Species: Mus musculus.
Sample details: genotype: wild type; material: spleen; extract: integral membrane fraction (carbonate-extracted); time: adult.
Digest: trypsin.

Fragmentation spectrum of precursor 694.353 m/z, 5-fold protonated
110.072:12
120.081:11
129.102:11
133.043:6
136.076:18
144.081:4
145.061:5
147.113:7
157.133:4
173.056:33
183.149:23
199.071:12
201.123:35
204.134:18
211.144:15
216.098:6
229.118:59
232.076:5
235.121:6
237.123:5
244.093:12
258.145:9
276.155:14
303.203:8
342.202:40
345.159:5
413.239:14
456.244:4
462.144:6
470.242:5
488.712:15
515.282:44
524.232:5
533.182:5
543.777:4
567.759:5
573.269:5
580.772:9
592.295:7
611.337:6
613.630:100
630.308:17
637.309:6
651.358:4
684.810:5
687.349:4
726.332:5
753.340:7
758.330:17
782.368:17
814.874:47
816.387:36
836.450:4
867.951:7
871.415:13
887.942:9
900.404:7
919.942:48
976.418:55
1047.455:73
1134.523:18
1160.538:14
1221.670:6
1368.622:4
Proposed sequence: HPPENGKPNILNC(+57.02)YVTQFHPPHIEIQM(+15.99)LK
Confidence in the match: 0.60
Runners-up: other (confidence 0.40)
Observed mass: 3466.729 Da
Fragment assignments: y1 = 147.113; y10 = 1221.670; y10^2 = 611.337; y14^2 = 867.951; b2 = 235.121; y1-H2O = 129.102; Imm-H = 110.072; Imm-F = 120.081; Imm-C(cam) = 133.043; Imm-Y = 136.076
Probable second peptide in the scan: DLLAC(+57.02)WDPDVGK [z=2] - y2 = 204.134; b2 = 229.118; y3 = 303.203; b3 = 342.202; b4 = 413.239; y5 = 515.282; b5 = 573.269; y6 = 630.308; y7 = 816.387; y8 = 976.418; y9 = 1047.455; y10 = 1160.538